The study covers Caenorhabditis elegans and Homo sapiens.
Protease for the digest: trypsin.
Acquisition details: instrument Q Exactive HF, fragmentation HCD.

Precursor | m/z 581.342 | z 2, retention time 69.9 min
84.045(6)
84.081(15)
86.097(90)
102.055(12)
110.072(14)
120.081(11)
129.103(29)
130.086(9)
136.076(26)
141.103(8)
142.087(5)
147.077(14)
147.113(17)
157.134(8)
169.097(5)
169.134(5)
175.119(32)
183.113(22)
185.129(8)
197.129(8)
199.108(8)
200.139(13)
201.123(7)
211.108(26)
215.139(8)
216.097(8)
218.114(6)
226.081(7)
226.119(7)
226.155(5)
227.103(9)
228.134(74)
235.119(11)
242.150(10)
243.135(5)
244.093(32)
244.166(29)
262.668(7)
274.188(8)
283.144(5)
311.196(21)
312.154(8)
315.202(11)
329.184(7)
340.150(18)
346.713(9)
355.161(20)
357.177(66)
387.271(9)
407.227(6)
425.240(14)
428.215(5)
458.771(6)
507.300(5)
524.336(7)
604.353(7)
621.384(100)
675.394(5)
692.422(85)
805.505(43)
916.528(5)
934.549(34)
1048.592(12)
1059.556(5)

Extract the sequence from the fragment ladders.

Precursor record: m/z 581.342 | charge 2+ | neutral mass 1160.669 Da.

The y ladder begins at 19.018 (water plus a proton) and is read from the C-terminus:
y1 175.119: +156.101 = R
y2 274.188: +99.069 = V
y3 387.271: +113.083 = L/I
y4 524.336: +137.065 = H
y5 621.384: +97.048 = P
y6 692.422: +71.038 = A
y7 805.505: +113.083 = L/I
y8 934.549: +129.044 = E
y9 1048.592: +114.043 = N
Last y ion to whole peptide (MH+): 113.08 = L/I

b ladder, starting at 1.007 for a proton, read from the N-terminus:
b2 228.134: +227.127 = a gap consistent with A + R, or L/I + N, or Q + V
b3 357.177: +129.043 = E

Record: peptide LNEIAPHLVR, matched; mass 1160.667 Da, calculated. Caveat: nothing in these steps tells L from I.

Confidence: 0.99
Fragment ions: 621.384 = y5, 86.097 = L/I immonium, 692.422 = y6, 228.134 = b2, 357.177 = b3, 805.505 = y7, 934.549 = y8, 244.093 = internal NE, 175.119 = y1, 211.108 = b2-NH3, 311.196 = y5++, 340.150 = b3-NH3, 110.072 = H immonium, 200.139 = a2, 102.055 = E immonium, 1048.592 = y9, 235.119 = internal PH, 387.271 = y3, 346.713 = y6++, 274.188 = y2, 185.129 = internal IA, 215.139 = internal EI-CO, 157.134 = internal IA-CO, 216.097 = internal NE-CO, 141.103 = internal AP-CO, 604.353 = y5-NH3, 524.336 = y4, 329.184 = a3, 226.081 = internal NE-H2O, 458.771 = y8-H2O++, 84.045 = E-H2O immonium, 428.215 = internal NEIA, 169.097 = internal AP, 675.394 = y6-NH3, 507.300 = y4-NH3, 243.135 = internal EI